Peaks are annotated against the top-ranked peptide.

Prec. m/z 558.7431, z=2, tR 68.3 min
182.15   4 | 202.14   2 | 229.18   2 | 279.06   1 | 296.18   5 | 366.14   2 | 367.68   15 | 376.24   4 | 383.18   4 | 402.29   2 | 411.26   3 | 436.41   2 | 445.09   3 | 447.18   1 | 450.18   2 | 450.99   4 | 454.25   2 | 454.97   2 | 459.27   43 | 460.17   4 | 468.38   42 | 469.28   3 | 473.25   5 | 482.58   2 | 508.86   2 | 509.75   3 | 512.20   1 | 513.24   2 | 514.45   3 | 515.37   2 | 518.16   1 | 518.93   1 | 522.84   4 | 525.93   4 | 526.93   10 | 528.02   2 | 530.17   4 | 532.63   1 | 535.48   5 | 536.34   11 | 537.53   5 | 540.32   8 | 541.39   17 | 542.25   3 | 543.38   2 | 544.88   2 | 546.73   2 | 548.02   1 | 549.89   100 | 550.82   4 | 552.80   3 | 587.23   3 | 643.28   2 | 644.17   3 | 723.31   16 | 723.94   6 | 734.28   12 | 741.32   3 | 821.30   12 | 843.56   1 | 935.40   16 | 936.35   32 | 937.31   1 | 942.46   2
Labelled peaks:
mz,ion
182.15,y_1 +Y
296.18,y_2 +N
383.18,y_3 +S
530.17,y_4 +M(ox)
644.17,y_5 +N
473.25,b_2 +(tmt)-EN
587.23,b_3 +N
734.28,b_4 +M(ox)
821.30,b_5 +S
935.40,b_6 +N
741.32,y_6-NH3
549.89,prec-H2O++
Putative peptide: (tmt)-ENNM(ox)SNY
Probability correct: 99%
Mods: a TMT 6/10/11-plex tag on the N-terminus and oxidation on M4 | Precursor mass error: -3.6 ppm | Intensity explained: 36% | Backbone bonds with an ion: 5 of 6 | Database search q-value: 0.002 | Measured neutral mass: 1115.472 Da | Order not fixed by the main ion series: E1-N2

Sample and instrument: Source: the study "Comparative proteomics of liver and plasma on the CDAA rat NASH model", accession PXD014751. The biological material was derived from Rattus norvegicus. Proteins were digested with trypsin. Fragmentation was carried out by CID, with Orbitrap Fusion Lumos as the instrument. Fragment m/z values are accurate only to about 0.5.